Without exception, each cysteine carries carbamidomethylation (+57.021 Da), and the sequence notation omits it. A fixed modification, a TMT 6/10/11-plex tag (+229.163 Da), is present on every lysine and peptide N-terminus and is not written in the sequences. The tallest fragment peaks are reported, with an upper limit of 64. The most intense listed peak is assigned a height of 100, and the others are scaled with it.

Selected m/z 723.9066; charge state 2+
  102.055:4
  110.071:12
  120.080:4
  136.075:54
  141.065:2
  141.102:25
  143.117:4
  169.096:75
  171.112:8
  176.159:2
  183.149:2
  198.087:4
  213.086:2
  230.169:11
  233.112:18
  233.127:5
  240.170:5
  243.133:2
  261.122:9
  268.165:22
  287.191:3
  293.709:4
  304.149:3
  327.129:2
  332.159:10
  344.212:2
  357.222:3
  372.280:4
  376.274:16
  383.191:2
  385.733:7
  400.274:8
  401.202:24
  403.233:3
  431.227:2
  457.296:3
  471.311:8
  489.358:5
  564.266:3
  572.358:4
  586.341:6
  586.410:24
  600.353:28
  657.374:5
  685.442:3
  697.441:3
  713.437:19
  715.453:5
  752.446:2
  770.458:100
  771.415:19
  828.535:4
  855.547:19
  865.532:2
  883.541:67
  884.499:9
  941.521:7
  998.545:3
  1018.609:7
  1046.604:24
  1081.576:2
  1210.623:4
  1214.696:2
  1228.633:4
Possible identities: {"GIAELGIYPAVD": "99%"}
Error: +1.2 ppm
Intensity explained: 77%
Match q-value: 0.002
Protein match: ATP synthase subunit beta (NEMVEDRAFT_v1g230667, A7SPP0)
Residues: 276-287
Precursor neutral mass: 1445.799 Da
Termini: one end was not made by the enzyme
Order not fixed by the main ion series: V11-D12
Fragment assignments: 102.06 [immonium E], 136.08 [immonium Y], 141.10 [PA-CO internal], 143.12 [LG-CO internal], 169.10 [PA internal], 171.11 [LG internal], 230.17 [intact tag], 233.11 [y(2)], 233.13 [YP-CO internal], 243.13 [EL internal], 261.12 [YP internal], 268.17 [PAV internal], 287.19 [b(1)], 304.15 [y(3)], 332.16 [YPA internal], 372.28 [a(2)], 383.19 [y(4)-H2O], 400.27 [b(2)], 401.20 [y(4)], 431.23 [GIYP internal], 471.31 [b(3)], 564.27 [y(5)], 572.36 [a(4)], 600.35 [b(4)], 685.44 [a(5)], 713.44 [b(5)], 752.45 [b(6)-H2O], 770.46 [b(6)], 855.55 [a(7)], 865.53 [b(7)-H2O], 883.54 [b(7)], 1018.61 [a(8)], 1046.60 [b(8)], 1214.70 [b(10)]

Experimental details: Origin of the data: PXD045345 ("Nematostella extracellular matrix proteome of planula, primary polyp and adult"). Species of origin: Nematostella vectensis. The sample: material: decellularized mesoglea (extracellular matrix). The protease used was trypsin. The mass spectrometer used for acquisition was Q Exactive.